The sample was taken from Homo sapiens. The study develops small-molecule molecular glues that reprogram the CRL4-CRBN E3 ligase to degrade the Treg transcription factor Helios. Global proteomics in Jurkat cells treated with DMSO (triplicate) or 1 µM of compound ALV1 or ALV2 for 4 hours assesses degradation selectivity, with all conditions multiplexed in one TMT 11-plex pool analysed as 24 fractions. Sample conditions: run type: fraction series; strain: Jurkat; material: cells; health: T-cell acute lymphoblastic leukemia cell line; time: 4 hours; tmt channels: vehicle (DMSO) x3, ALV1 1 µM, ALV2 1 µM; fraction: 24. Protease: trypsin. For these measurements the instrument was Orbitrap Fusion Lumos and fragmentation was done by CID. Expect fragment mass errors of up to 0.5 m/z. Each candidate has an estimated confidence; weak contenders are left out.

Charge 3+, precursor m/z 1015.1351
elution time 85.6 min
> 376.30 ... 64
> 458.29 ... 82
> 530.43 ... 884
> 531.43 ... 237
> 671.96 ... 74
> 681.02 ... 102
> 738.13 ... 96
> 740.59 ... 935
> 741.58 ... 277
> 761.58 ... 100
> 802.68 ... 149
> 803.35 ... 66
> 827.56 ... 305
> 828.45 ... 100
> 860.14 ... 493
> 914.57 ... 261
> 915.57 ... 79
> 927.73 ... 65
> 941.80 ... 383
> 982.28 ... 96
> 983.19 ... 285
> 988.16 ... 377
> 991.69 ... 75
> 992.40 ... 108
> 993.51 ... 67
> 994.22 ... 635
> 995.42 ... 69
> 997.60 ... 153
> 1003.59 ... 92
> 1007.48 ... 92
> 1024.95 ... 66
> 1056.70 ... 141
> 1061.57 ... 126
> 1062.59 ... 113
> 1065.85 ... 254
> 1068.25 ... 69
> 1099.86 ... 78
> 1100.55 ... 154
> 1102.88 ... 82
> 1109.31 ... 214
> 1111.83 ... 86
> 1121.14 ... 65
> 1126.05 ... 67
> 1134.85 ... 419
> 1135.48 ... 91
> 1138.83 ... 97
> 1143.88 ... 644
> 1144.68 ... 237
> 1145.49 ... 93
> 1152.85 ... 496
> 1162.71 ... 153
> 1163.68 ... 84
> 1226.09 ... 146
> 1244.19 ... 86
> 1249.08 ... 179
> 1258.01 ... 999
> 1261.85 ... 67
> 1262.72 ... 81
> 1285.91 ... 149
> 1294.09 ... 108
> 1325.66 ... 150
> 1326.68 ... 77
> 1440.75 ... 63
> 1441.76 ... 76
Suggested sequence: (+229.16)-LDSSEMDHSENEDYTM(+15.99)SSPLPGK(+229.16)
How sure: near certain, 99%
Mods: a TMT 6/10/11-plex tag on the N-terminus, oxidation on M16 and a TMT 6/10/11-plex tag on K23; Molecular formula: C121[13C]8H201N29[15N]2O49S2; Monoisotopic mass: 3042.3840 Da; Error: -0.2 ppm; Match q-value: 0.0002; Protein match: Sister chromatid cohesion protein PDS5 homolog B (PDS5B, Q9NTI5); Protein positions: 1174-1196; Order not shown by the fragments: L1-D2, S3-E5, M6-D7, H8-E10, P19-L20, P21-G22
Identified fragments:
b20^2 1258.01
y5 740.59
y3 530.43
b18^2 1152.85
b13^2 860.14
b14^2 941.80
y6 827.56
b15-H2O^2 983.19
y5 iso1 741.58
y7 914.57
b16^2 1065.85
y3 iso1 531.43
b17^2 1109.31
y9 1162.71
y10 or b22-H2O^2 1325.66
b12^2 802.68
b16-H2O^2 1056.70
y8 1061.57
b15^2 992.40
b10^2 681.02
y6 iso1 828.45
b5 761.58
b11^2 738.13
b7 1007.48
y9 iso1 1163.68
b2 458.29
y7 iso1 915.57
y1 376.30
y11 1440.75